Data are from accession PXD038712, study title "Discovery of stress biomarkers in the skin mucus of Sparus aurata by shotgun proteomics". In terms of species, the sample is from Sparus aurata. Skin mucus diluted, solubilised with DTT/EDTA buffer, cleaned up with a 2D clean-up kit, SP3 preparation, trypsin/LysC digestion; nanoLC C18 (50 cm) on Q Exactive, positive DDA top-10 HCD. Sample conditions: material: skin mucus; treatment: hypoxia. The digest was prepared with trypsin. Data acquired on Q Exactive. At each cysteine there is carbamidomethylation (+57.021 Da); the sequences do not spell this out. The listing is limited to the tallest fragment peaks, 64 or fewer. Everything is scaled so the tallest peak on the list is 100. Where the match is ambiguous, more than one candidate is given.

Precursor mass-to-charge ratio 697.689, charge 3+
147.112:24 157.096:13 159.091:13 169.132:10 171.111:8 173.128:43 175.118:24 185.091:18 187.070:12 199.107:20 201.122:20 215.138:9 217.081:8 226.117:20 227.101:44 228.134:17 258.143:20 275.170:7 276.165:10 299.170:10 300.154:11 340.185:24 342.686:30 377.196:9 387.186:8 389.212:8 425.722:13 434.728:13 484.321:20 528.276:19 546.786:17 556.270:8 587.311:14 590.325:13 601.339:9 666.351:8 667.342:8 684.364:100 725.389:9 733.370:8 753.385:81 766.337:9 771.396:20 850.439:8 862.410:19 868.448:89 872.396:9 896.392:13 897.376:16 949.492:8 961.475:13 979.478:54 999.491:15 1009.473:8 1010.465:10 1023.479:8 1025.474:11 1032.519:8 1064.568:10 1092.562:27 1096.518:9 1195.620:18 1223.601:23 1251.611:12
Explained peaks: 147.112 [y(1) +K]; 275.170 [y(2) +Q]; 389.212 [y(3) +N]; 587.311 [y(5) +PT]; 684.364 [y(6) +P]; 342.686 [y(6)^2]; 771.396 [y(7) +S]; 868.448 [y(8) +P]; 434.728 [y(8)^2]; 999.491 [y(9) +M]; 528.276 [b(4)]; 753.385 [b(6) +PQ]; 377.196 [b(6)^2]; 850.439 [b(7) +P]; 425.722 [b(7)^2]; 979.478 [b(8) +E]; 1092.562 [b(9) +L]; 546.786 [b(9)^2]; 1223.601 [b(10) +M]; 258.143 [y(2)-NH3]; 666.351 [y(6)-H2O]; 667.342 [y(6)-NH3]; 961.475 [b(8)-H2O]; 725.389 [a(6)]; 1064.568 [a(9)]; 157.096 [int(PS-CO)]; 171.111 [int(PT-CO)]; 185.091 [int(PS)]; 199.107 [int(PT)]; 226.117 [int(PQ)]; 227.101 [int(PE)]; 340.185 [int(ELP)]
Proposed sequence: ERELPQPELMPSPPTNQK
Certainty: 99%
Molecular formula: C90H147N25O30S; Share of listed intensity explained: 66%; Bond coverage: 12 of 17; Protein's organism: Sparus aurata; Observed mass: 2090.045 Da; Stretches of unproven order: E1-L4, P5-Q6, P14-T15